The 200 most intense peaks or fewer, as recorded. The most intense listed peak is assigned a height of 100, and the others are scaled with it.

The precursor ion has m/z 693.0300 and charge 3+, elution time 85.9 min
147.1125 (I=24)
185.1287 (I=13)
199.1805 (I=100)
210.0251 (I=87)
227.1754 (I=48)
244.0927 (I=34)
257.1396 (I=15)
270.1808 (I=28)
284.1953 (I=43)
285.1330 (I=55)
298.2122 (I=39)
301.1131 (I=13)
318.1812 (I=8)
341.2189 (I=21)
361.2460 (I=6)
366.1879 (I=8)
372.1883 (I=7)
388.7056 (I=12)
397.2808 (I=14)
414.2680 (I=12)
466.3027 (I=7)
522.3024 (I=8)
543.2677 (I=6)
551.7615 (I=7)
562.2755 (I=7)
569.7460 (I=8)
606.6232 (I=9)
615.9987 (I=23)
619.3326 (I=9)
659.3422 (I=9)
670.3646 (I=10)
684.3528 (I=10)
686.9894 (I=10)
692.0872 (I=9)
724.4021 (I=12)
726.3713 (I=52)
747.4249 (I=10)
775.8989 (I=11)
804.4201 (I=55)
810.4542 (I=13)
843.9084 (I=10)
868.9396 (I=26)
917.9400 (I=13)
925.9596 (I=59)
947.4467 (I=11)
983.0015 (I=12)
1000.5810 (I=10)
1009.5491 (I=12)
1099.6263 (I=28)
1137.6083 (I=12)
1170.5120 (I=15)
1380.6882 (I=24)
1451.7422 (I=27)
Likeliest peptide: ILNEGVANEQYVKEELTK
How sure: 0.99
Modified residues: none
Elemental formula: C91H149N23O32
Calculated mass: 2076.0739 Da
Error: -2.8 ppm
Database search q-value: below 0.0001
Organism: Caenorhabditis elegans
Residues the ladder does not order: N8-E9, Y11-V12, L16-T17
Identified fragments: [(147.1125, "y1+"), (361.2460, "y3+"), (619.3326, "y5+"), (747.4249, "y6+"), (1009.5491, "y8+"), (1137.6083, "y9+"), (1380.6882, "y11+"), (1451.7422, "y12+"), (726.3713, "y12++"), (775.8989, "y13++"), (804.4201, "y14++"), (868.9396, "y15++"), (925.9596, "y16++"), (227.1754, "b2+"), (341.2189, "b3+"), (199.1805, "a2+"), (244.0927, "int. NE"), (301.1131, "int. NEG")]

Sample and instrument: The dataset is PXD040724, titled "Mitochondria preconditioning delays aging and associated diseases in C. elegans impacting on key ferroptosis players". This one is from Caenorhabditis elegans. Conditions of this sample: material: whole worms; extract: tryptic digest of worm lysate. The peptides result from digestion with trypsin. Data were collected on Q Exactive.